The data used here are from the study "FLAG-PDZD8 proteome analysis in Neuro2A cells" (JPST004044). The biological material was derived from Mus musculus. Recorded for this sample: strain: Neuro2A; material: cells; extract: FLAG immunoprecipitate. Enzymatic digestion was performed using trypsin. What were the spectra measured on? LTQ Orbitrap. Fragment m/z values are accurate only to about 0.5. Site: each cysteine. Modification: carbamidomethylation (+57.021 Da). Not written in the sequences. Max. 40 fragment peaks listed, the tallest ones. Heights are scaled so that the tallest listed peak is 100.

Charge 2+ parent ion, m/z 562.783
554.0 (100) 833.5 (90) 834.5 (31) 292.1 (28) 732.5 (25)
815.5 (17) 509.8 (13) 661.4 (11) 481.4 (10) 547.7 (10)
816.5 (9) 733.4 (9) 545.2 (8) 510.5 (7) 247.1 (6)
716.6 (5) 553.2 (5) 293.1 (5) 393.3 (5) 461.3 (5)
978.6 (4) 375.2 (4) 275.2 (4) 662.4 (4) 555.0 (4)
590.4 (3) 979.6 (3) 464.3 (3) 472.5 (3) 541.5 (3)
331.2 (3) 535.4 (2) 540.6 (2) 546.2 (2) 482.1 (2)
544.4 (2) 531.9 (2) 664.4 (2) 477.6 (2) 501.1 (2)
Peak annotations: 275.2: b(2)-NH3, 292.1: b(2), 331.2: y(6)++, 375.2: b(3)-H2O, 393.3: b(3), 461.3: y(4), 464.3: b(4), 481.4: y(9)++, 535.4: b(5), 554.0: parent-H2O++, 590.4: y(5), 661.4: y(6), 662.4: y(6) isotope, 664.4: b(6), 732.5: y(7), 733.4: y(7) isotope, 815.5: y(8)-H2O, 833.5: y(8), 834.5: y(8) isotope, 978.6: b(9), 979.6: b(9) isotope
Proposed sequence: YKTAAENAEK
How sure: 0.99
Modified residues: none; Formula: C48H77N13O18; Calculated mass: 1123.5510 Da; Explained intensity: 79%; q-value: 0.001; Order not fixed by the main ion series: N7-E9